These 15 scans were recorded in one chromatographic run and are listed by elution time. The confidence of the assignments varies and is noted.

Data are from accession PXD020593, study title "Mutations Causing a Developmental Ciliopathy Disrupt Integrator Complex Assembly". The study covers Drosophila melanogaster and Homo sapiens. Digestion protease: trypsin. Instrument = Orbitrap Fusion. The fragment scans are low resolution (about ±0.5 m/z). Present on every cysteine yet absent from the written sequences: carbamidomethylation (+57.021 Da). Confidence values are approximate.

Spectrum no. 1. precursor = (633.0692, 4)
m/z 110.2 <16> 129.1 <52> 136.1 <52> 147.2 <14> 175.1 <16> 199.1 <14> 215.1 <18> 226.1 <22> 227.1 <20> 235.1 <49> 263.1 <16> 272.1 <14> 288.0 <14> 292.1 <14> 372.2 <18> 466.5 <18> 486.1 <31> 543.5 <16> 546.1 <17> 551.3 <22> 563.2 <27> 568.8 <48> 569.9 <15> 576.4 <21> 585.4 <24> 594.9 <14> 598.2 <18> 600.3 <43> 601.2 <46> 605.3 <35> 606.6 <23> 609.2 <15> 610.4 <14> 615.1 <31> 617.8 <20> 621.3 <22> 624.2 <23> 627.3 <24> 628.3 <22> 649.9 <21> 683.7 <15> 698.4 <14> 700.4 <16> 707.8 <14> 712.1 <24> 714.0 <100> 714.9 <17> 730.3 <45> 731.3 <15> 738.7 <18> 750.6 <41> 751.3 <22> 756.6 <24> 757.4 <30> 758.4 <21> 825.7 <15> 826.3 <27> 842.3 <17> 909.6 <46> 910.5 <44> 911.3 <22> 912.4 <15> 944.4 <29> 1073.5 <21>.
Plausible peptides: {"VYQPSHPAHPAAHPQGPPPPGAYR": 0.99}
Theoretical neutral mass: 2528.2462 Da | Precursor error: +0.6 ppm | Share of listed intensity explained: 28% | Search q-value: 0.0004 | Protein: Histone gene-specific epigenetic repressor in late S phase, isoform A (Hers, Q9VWC0) | Measured neutral mass: 2528.248 Da | Residues whose order the peaks leave open: V1-Y2, P4-H6, P7-A8, H9-H13, P14-P17, P20-Y23
Ion assignments: 136.1 imm Y; 175.1 y1; 235.1 a2; 263.1 b2; 563.2 y5; 568.8 y11(2+); 712.1 b6; 714.0 y21(3+); 756.6 y22(3+) or y15(2+); 757.4 y7; 825.7 y16(2+); 909.6 y18(2+)

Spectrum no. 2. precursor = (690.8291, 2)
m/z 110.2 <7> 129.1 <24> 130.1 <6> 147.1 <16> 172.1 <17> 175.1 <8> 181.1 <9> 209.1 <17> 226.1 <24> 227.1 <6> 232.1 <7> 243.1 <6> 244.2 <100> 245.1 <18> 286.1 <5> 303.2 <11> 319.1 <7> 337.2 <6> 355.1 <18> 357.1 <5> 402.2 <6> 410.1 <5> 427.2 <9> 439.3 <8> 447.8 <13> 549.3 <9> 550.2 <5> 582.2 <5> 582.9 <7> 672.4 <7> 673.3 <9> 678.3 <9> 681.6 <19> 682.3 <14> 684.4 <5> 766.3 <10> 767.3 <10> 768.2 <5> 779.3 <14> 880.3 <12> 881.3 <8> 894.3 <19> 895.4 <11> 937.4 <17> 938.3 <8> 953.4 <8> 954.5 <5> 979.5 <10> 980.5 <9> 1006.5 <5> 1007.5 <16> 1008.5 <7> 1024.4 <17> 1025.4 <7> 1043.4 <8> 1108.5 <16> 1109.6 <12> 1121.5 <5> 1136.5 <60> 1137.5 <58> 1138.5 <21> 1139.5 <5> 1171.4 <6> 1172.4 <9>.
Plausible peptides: {"GNANSGTTEFVAGR": 0.99}
Theoretical neutral mass: 1379.6430 Da | Precursor error: +0.5 ppm | Share of listed intensity explained: 33% | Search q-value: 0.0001 | Protein: Coilin (coil, A1Z7A8) | Measured neutral mass: 1379.644 Da | Residues whose order the peaks leave open: G1-N2
Ion assignments: 172.1 b2; 175.1 y1; 226.1 b3-NH3; 232.1 y2; 243.1 b3; 286.1 y3-NH3; 303.2 y3; 357.1 b4; 402.2 y4; 427.2 b5-NH3; 549.3 y5; 678.3 y6; 681.6 p-H2O(2+); 779.3 y7; 880.3 y8; 881.3 y8 13C; 937.4 y9; 938.3 y9 13C; 979.5 b10; 1006.5 y10-H2O; 1007.5 y10-NH3; 1008.5 y10-NH3 13C; 1024.4 y10; 1025.4 y10 13C; 1138.5 y11; 1139.5 y11 13C

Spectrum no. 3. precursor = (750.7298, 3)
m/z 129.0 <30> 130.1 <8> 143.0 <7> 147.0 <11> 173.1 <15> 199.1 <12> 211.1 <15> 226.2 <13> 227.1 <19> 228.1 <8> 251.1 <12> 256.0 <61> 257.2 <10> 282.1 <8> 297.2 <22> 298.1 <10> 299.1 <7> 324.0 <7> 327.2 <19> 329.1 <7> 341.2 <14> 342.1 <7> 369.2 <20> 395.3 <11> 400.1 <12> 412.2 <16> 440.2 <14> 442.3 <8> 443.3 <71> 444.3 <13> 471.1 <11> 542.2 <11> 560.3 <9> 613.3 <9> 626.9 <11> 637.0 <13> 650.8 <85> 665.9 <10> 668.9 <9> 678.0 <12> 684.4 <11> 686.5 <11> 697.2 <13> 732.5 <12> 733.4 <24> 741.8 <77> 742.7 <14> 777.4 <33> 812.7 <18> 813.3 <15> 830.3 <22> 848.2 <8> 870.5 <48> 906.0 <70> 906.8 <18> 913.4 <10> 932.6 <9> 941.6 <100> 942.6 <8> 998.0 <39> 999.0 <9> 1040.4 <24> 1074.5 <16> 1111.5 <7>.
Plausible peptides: {"AALLAADAAPKDNDGGDAAVPAKK": 0.99}
Theoretical neutral mass: 2249.1652 Da | Precursor error: +1.1 ppm | Share of listed intensity explained: 53% | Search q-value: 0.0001 | Protein: Ribosomal L1 domain-containing protein CG13096 (CG13096, Q9VLK2) | Measured neutral mass: 2249.168 Da | Residues whose order the peaks leave open: P10-D14, P21-K23
Ion assignments: 143.0 b2; 147.0 y1; 256.0 b3; 329.1 y3-NH3; 369.2 b4; 400.1 y8(2+); 412.2 a5; 440.2 b5; 443.3 y4; 444.3 y4 13C; 542.2 y5; 613.3 y6; 665.9 y21(3+); 684.4 y7; 697.2 b8; 741.8 y15(2+); 777.4 y16(2+); 813.3 y17(2+); 870.5 y18(2+); 906.0 y19(2+); 913.4 y10; 941.6 y20(2+); 998.0 y21(2+)

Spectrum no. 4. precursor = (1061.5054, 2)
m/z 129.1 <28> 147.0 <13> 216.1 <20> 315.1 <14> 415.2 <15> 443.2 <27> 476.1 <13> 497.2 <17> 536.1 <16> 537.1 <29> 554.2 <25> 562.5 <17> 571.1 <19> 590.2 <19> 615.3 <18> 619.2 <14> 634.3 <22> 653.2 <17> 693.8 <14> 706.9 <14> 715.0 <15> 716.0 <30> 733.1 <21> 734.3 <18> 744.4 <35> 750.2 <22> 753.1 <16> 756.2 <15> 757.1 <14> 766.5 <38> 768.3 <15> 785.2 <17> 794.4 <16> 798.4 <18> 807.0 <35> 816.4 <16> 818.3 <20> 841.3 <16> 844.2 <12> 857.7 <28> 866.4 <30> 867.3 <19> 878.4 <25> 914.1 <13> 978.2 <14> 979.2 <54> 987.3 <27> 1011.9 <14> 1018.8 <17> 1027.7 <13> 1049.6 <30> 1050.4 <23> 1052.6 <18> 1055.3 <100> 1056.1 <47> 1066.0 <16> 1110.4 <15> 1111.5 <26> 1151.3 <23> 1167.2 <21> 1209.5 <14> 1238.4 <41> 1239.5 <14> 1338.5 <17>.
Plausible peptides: {"GEGNNVTLVSTATSTASNNER": 0.90}
Theoretical neutral mass: 2120.9934 Da | Precursor error: +1.3 ppm | Share of listed intensity explained: 22% | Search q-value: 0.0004 | Protein: THO complex subunit 2 (tho2, E2QCS8) | Measured neutral mass: 2120.996 Da | Residues whose order the peaks leave open: G1-V6, T7-L8, T11-A12, S14-A16, S17-R21
Ion assignments: 216.1 a3; 554.2 b6-NH3; 571.1 b6; 619.2 y5; 768.3 b8-NH3; 785.2 b8; 866.4 b9-H2O; 878.4 y8; 979.2 y9; 1052.6 p-H2O(2+); 1151.3 y11; 1238.4 y12; 1239.5 y12 13C

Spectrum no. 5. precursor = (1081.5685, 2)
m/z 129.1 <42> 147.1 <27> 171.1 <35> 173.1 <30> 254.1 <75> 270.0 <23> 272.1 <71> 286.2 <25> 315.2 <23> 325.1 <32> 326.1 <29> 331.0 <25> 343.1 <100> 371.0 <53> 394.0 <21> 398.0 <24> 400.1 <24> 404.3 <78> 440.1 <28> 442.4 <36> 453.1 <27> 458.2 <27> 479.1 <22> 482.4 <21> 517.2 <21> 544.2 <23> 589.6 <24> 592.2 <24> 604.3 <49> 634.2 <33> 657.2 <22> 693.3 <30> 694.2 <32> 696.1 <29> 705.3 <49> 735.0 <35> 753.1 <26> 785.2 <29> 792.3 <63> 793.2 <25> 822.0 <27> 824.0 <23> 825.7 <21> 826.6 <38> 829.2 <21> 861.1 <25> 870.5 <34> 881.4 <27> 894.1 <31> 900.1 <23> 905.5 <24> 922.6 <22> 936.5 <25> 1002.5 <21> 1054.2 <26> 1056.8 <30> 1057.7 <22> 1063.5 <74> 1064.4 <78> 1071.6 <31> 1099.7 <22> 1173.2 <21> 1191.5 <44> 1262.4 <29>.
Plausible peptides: {"VTAVAQSQDAQGTISTSLGISK": 0.99}
Theoretical neutral mass: 2161.1226 Da | Precursor error: -0.1 ppm | Share of listed intensity explained: 42% | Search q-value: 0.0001 | Protein: DREAM (Strica, Q7KHK9) | Measured neutral mass: 2161.122 Da | Residues whose order the peaks leave open: V1-A3, Q6-S7, D9-A10, G12-T13, G19-S21
Ion assignments: 129.1 y1-H2O; 147.1 y1; 173.1 a2; 254.1 b3-H2O; 272.1 b3; 343.1 a4; 371.0 b4; 404.3 y4; 517.2 y5; 604.3 y6; 657.2 b7; 705.3 y7; 785.2 b8; 792.3 y8; 793.2 y8 13C; 861.1 y17(2+); 905.5 y9; 1063.5 y11; 1191.5 y12

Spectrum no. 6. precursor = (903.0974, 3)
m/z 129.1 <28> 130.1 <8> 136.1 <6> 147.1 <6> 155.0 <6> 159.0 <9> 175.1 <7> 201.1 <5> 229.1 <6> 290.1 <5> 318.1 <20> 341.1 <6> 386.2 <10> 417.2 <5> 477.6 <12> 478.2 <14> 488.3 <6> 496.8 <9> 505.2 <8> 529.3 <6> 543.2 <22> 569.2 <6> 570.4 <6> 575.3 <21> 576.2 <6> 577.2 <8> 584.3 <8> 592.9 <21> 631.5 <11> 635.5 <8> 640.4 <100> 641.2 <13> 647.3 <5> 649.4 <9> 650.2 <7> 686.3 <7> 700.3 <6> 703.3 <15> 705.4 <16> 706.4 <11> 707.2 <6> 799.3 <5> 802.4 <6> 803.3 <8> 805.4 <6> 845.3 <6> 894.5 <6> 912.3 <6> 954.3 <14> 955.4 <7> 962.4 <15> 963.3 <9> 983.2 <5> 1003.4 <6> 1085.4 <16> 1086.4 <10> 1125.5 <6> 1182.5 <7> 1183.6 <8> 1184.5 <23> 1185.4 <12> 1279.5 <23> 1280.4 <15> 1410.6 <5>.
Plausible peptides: {"KWAPNENNMVIMPGYCVQGTVGNK": 0.99}
Theoretical neutral mass: 2706.2716 Da | Precursor error: -0.5 ppm | Share of listed intensity explained: 65% | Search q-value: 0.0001 | Protein: Integrator complex subunit 11 (IntS11, Q9VAH9) | Measured neutral mass: 2706.270 Da | Residues whose order the peaks leave open: K1-A3, P4-N8, G19-T20, G22-N23
Ion assignments: 129.1 y1-H2O; 136.1 imm Y; 147.1 y1; 159.0 imm W; 318.1 y3; 386.2 b3; 417.2 y4; 478.2 b8(2+); 543.2 b9(2+); 575.3 y6; 576.2 y6 13C; 592.9 b10(2+); 640.4 y12(2+); 649.4 b11(2+); 686.3 y7-NH3; 703.3 y7; 802.4 y8; 803.3 y15-NH3(2+) or y15-H2O(2+); 954.3 b8; 955.4 b8 13C; 962.4 y9; 963.3 y9 13C; 1085.4 b9; 1086.4 b9 13C; 1125.5 y10; 1182.5 y11; 1184.5 b10; 1185.4 b10 13C; 1279.5 y12; 1280.4 y12 13C

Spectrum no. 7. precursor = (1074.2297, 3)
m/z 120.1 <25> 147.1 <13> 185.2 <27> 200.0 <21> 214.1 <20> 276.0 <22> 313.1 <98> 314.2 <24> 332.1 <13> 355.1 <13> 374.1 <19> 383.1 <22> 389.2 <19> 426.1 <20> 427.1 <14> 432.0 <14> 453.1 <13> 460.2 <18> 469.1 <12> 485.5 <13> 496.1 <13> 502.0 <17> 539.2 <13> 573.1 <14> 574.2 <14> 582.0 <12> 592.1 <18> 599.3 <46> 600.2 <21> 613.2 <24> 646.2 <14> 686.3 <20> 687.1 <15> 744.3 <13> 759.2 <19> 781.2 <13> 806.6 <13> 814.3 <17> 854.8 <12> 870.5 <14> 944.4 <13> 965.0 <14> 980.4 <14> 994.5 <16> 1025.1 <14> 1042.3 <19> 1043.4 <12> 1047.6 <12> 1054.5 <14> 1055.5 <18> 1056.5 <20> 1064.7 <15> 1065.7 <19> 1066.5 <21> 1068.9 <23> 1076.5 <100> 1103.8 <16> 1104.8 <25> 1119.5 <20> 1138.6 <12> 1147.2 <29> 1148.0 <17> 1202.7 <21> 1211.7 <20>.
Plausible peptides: {"IAQLFQVQSGNVVNHTALEELDQSPQNLK": 0.99}
Theoretical neutral mass: 3219.6524 Da | Precursor error: +4.6 ppm | Share of listed intensity explained: 36% | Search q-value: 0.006 | Protein: GIGYF family protein Gyf (Gyf, Q7KQM6) | Measured neutral mass: 3219.667 Da | Residues whose order the peaks leave open: I1-A2, Q6-Q8, G10-V12, N14-E20, L21-D22, P25-Q26, N27-L28
Ion assignments: 120.1 imm F; 147.1 y1; 185.2 b2; 313.1 b3; 374.1 y3; 426.1 b4; 573.1 b5; 599.3 y5; 600.2 y5 13C; 613.2 y16(3+); 646.2 y17(3+); 686.3 y6; 814.3 y7; 1042.3 y9; 1043.4 y9 13C; 1054.5 b10-H2O; 1055.5 b10-NH3; 1103.8 y20(2+); 1147.2 y21(2+)

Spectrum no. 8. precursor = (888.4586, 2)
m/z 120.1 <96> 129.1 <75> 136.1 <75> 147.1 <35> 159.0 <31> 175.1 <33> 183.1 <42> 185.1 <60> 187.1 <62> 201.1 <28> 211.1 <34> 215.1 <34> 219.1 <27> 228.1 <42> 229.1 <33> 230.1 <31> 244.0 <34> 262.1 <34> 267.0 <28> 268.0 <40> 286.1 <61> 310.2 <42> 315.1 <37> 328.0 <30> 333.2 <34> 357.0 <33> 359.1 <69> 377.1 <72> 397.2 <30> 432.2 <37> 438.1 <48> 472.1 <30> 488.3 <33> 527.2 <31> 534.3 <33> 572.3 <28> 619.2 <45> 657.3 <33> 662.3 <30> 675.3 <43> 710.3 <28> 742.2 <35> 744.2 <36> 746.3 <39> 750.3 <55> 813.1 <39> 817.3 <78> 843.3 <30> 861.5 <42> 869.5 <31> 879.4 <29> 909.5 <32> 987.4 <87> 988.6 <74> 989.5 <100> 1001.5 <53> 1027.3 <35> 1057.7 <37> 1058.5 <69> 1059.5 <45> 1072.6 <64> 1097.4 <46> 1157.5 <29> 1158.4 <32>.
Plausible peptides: {"DCTIEVAPTSTILEVK": 0.90}
Theoretical neutral mass: 1774.9023 Da | Precursor error: +0.2 ppm | Share of listed intensity explained: 20% | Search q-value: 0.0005 | Protein: RE23139p1 (CG32920, Q9VEC8) | Measured neutral mass: 1774.903 Da | Residues whose order the peaks leave open: D1-T3, I4-E5, A7-I12, L13-V15
Ion assignments: 147.1 y1; 228.1 y2-H2O; 359.1 b3-H2O; 377.1 b3; 488.3 y4; 619.2 b5; 879.4 p-H2O(2+); 987.4 b9 or y9; 1058.5 y10; 1059.5 y10 13C; 1157.5 b11-H2O

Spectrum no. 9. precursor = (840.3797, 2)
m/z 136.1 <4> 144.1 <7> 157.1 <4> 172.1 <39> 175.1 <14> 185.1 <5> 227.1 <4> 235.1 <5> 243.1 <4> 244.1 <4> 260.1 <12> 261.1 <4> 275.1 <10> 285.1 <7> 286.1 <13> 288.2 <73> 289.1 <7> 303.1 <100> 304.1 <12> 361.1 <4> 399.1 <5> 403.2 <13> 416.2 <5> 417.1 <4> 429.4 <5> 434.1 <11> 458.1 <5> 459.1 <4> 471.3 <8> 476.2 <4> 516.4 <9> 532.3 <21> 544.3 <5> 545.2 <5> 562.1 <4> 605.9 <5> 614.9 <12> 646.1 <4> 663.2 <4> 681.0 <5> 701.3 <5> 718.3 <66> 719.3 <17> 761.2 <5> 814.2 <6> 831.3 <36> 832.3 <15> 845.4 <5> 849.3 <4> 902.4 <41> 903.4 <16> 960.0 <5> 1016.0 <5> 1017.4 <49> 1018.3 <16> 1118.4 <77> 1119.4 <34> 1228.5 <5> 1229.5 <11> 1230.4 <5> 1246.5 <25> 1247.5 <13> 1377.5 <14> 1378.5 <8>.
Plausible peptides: {"NGMMQTDAIWEDLR": 0.99}
Theoretical neutral mass: 1678.7443 Da | Precursor error: +0.3 ppm | Share of listed intensity explained: 79% | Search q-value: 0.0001 | Protein: Integrator complex subunit 2 (IntS2, Q9VX31) | Measured neutral mass: 1678.745 Da | Residues whose order the peaks leave open: N1-G2
Ion assignments: 144.1 a2; 157.1 y1-H2O; 172.1 b2; 175.1 y1; 275.1 a3; 285.1 b3-H2O; 286.1 b3-NH3; 288.2 y2; 303.1 b3; 403.2 y3; 416.2 b4-H2O; 434.1 b4; 532.3 y4; 545.2 b5-NH3; 562.1 b5; 614.9 y10-H2O(2+); 646.1 b6-NH3; 663.2 b6; 701.3 y5-NH3; 718.3 y5; 719.3 y5 13C; 761.2 b7-NH3; 849.3 b8; 902.4 y7; 903.4 y7 13C; 1017.4 y8; 1018.3 y8 13C; 1118.4 y9; 1119.4 y9 13C; 1228.5 y10-H2O; 1229.5 y10-NH3; 1230.4 y10-NH3 13C; 1246.5 y10; 1247.5 y10 13C; 1377.5 y11; 1378.5 y11 13C

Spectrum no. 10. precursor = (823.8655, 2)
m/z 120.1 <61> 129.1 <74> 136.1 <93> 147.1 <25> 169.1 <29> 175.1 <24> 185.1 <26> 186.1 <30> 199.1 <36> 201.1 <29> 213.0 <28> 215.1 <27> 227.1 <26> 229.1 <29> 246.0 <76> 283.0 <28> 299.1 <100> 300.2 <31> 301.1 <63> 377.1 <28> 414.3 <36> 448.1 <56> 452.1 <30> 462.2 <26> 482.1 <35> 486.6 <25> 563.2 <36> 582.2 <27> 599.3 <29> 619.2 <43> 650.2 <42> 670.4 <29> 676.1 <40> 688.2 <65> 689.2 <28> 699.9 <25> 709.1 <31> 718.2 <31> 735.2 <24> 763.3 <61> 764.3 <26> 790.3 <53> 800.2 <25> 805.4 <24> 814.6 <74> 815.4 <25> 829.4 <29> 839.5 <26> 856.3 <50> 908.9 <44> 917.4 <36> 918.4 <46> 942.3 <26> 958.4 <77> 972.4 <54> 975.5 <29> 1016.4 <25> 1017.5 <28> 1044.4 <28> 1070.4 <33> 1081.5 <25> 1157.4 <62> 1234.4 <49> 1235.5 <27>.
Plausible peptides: {"GMGMISTLFNDDSMK": 0.99}
Theoretical neutral mass: 1645.7150 Da | Precursor error: +0.9 ppm | Share of listed intensity explained: 22% | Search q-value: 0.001 | Measured neutral mass: 1645.716 Da | Residues whose order the peaks leave open: G1-G3, T7-L8, N10-M14
Ion assignments: 120.1 imm F; 129.1 y1-H2O; 147.1 y1; 246.0 b3; 377.1 b4; 462.2 a5 or y4-H2O; 709.1 y6; 814.6 p-H2O(2+); 856.3 y7; 1070.4 y9; 1157.4 y10

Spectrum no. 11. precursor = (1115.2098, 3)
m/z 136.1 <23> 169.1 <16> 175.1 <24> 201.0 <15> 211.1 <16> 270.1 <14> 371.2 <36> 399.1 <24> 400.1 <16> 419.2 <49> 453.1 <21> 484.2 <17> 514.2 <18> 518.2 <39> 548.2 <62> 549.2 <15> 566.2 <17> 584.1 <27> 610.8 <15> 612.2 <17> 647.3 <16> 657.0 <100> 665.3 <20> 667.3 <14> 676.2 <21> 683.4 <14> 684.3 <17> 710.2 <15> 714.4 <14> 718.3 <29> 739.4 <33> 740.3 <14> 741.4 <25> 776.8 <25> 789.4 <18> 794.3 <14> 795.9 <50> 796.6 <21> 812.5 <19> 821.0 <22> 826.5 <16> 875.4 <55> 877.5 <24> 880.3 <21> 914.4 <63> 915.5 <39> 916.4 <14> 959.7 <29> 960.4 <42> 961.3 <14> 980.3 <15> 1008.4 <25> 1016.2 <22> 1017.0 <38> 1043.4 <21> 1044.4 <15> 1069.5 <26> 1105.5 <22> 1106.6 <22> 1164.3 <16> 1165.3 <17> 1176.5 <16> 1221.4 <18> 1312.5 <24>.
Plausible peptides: {"IPVEEALAHPYLEQYYDPGDEPVAEVPFR": 0.99}
Theoretical neutral mass: 3342.6085 Da | Precursor error: -0.3 ppm | Share of listed intensity explained: 42% | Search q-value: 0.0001 | Measured neutral mass: 3342.608 Da | Residues whose order the peaks leave open: I1-P2, V3-H9, P10-Y11, E13-Y16, P18-D20, P22-V23, P27-F28
Ion assignments: 136.1 imm Y; 175.1 y1; 211.1 b2; 419.2 y3; 518.2 y4; 610.8 b11(2+); 647.3 y5; 657.0 y12(2+); 667.3 b12(2+); 714.4 y13(2+); 718.3 y6; 795.9 y14(2+) or b14(2+); 877.5 b15(2+) or y15(2+); 914.4 y8; 915.5 y8 13C; 960.4 b9; 961.3 b9 13C; 1017.0 b17(2+); 1043.4 y9; 1044.4 y9 13C; 1312.5 y12

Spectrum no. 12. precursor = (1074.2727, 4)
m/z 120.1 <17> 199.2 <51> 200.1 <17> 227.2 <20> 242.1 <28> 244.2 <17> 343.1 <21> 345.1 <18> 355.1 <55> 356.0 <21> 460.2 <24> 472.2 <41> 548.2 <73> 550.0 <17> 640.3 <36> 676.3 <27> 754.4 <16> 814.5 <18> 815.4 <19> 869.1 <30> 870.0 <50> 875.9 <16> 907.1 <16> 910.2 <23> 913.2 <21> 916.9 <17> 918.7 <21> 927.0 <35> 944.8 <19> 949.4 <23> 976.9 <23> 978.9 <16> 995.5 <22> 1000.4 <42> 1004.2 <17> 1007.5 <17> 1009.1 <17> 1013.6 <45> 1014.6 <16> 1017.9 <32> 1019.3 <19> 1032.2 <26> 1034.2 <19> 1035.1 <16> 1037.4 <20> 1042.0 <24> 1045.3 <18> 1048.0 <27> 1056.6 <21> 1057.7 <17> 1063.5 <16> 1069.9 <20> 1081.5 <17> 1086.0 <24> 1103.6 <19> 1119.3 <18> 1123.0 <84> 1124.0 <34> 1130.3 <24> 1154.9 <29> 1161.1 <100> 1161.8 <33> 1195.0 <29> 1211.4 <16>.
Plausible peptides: {"ILQACEVNPVDEHQLQYEEFNPFTICGISWKPLYR": 0.90}
Theoretical neutral mass: 4293.0663 Da | Precursor error: -1.1 ppm | Share of listed intensity explained: 31% | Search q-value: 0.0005 | Protein: Coatomer subunit alpha (alphaCOP, Q9W0B8) | Measured neutral mass: 4293.062 Da | Residues whose order the peaks leave open: A4-V7, P9-I25, C26-I28, S29-W30, P32-R35
Ion assignments: 120.1 imm F; 199.2 a2; 227.2 b2; 355.1 b3; 548.2 y4; 640.3 y10(2+); 676.3 y5; 949.4 y7; 1019.3 b17(2+) or y24(3+); 1069.9 p-H2O(4+); 1123.0 y27(3+); 1161.1 y28(3+)

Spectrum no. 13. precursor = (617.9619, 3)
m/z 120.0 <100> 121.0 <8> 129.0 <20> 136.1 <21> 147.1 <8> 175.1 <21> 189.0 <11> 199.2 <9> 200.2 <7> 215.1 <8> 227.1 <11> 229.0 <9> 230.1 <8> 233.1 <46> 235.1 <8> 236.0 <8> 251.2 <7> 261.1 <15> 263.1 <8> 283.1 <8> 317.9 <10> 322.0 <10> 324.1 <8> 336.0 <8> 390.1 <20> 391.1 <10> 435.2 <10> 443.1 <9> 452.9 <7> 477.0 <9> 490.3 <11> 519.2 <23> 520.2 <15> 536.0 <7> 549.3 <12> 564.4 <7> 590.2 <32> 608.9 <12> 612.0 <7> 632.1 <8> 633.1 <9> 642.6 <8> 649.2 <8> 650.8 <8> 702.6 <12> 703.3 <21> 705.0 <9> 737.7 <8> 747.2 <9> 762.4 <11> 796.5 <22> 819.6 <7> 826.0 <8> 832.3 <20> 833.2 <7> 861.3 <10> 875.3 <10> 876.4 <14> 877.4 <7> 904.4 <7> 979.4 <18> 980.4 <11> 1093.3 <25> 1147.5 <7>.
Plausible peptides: {"FLGMFYNFEIFHMR": 0.99}
Theoretical neutral mass: 1850.8637 Da | Precursor error: +0.1 ppm | Share of listed intensity explained: 44% | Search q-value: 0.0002 | Protein: Eukaryotic translation initiation factor 3 subunit B (eIF3b, Q0E940) | Measured neutral mass: 1850.864 Da | Residues whose order the peaks leave open: F1-L2, G3-M4, F5-N7, H12-M13
Ion assignments: 120.0 imm F; 136.1 imm Y; 175.1 y1; 233.1 a2; 261.1 b2; 443.1 y3; 490.3 y7(2+); 590.2 y4; 612.0 p-H2O(3+); 702.6 y10(2+); 703.3 y5; 796.5 y12(2+); 832.3 y6; 833.2 y6 13C; 979.4 y7; 980.4 y7 13C

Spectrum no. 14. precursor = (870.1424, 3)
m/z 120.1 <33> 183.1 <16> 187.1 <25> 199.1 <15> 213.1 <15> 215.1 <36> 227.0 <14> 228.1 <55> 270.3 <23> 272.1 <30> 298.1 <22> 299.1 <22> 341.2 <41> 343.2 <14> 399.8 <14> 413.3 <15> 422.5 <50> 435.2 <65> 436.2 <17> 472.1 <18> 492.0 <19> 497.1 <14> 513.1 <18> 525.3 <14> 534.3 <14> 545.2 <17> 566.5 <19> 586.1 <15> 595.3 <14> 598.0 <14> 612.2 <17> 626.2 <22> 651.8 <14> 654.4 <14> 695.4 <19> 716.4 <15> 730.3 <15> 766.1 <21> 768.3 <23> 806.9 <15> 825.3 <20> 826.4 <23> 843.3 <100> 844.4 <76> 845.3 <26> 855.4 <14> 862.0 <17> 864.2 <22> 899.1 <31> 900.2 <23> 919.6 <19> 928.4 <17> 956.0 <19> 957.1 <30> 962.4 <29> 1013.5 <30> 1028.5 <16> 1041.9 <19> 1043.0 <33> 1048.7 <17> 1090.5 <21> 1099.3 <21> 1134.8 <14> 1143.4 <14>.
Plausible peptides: {"INLALSSLGNVISALAESSPHVPYR": 0.90}
Theoretical neutral mass: 2607.4021 Da | Precursor error: +1.3 ppm | Share of listed intensity explained: 27% | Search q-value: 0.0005 | Protein: Kinesin-like protein Klp68D (Klp68D, P46867) | Measured neutral mass: 2607.405 Da | Residues whose order the peaks leave open: I1-N2, S7-L8, G9-S18, P20-H21, P23-R25
Ion assignments: 228.1 b2; 341.2 b3; 435.2 y3; 436.2 y3 13C; 472.1 y13(3+) or y8(2+); 525.3 b5; 534.3 y4; 595.3 b6-NH3; 612.2 b6; 768.3 y6; 855.4 y7; 864.2 p-H2O(3+); 899.1 y17(2+); 1043.0 y20(2+); 1099.3 y21(2+); 1134.8 y22(2+)

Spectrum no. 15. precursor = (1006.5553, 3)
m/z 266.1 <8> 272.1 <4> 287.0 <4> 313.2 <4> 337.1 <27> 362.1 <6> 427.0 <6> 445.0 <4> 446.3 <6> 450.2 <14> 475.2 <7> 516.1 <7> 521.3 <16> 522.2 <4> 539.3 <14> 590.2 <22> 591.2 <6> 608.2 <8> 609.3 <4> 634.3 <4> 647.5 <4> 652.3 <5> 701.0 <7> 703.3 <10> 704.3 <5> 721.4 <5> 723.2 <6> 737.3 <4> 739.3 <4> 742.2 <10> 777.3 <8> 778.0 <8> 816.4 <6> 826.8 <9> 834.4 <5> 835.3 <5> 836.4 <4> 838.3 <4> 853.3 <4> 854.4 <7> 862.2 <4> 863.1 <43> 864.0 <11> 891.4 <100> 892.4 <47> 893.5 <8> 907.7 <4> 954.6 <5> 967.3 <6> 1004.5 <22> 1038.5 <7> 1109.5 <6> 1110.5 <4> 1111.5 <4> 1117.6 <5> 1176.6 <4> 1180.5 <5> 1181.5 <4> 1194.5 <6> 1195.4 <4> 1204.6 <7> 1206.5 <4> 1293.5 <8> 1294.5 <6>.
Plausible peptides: {"AVAAMTSSSLAGM[Oxidation]VPPAALASILPAALPVAPR": 0.50, "AVAAM[Oxidation]TSSSLAGMVPPAALASILPAALPVAPR": 0.40}
Protein: LD24714p (Prp40, Q9VQK5) | Measured neutral mass: 3016.644 Da
Ion assignments for the leading candidate: 272.1 y2; 313.2 b4; 362.1 y7(2+); 446.3 y9(2+); 521.3 y5-H2O; 539.3 y5; 634.3 y6-H2O; 652.3 y6; 863.1 y18(2+); 891.4 y9; 892.4 y9 13C; 1004.5 y10; 1117.6 y11; 1194.5 b13; 1195.4 b13 13C; 1204.6 y12; 1293.5 b14; 1294.5 b14 13C